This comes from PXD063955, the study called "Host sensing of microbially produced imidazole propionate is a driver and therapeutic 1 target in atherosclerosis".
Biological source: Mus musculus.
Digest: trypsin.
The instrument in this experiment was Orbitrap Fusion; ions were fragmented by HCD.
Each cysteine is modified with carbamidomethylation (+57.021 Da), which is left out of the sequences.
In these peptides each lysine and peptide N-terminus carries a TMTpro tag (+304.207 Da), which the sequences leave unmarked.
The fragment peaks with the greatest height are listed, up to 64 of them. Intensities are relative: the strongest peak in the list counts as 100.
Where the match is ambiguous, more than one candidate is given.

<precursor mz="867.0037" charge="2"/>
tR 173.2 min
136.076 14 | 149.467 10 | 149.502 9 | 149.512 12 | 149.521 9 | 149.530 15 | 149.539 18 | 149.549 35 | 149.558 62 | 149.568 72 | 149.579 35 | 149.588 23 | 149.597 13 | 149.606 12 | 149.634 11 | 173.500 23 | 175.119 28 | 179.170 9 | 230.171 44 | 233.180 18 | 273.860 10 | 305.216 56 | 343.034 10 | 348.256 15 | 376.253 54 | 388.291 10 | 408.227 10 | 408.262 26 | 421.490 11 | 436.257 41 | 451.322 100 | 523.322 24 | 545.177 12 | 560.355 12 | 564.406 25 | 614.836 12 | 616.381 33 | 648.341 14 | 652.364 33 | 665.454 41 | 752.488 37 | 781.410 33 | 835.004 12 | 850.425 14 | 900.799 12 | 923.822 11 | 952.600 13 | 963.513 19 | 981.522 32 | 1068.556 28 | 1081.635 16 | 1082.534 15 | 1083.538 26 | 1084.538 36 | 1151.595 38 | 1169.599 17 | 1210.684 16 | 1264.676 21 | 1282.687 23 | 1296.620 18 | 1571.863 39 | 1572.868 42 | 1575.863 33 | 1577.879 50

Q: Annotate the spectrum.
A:
y1 451.322
y2 564.406
y3 665.454
y4 752.488
y6 952.600
y7 1081.635
y8 1210.684
b1 376.253
b2 523.322
b3 652.364
b4 781.410
b6 981.522
b7 1068.556
b8 1169.599
b9 1282.687
b5-18 850.425
b6-18 963.513
b8-18 1151.595
b9-18 1264.676
a1 348.256
whole tag 305.216

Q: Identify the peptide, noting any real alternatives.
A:
* AFEESLSTLK (99%)

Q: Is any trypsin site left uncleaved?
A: Missed sites: 0.

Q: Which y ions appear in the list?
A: y1, y2, y3, y4, y6, y7 and y8.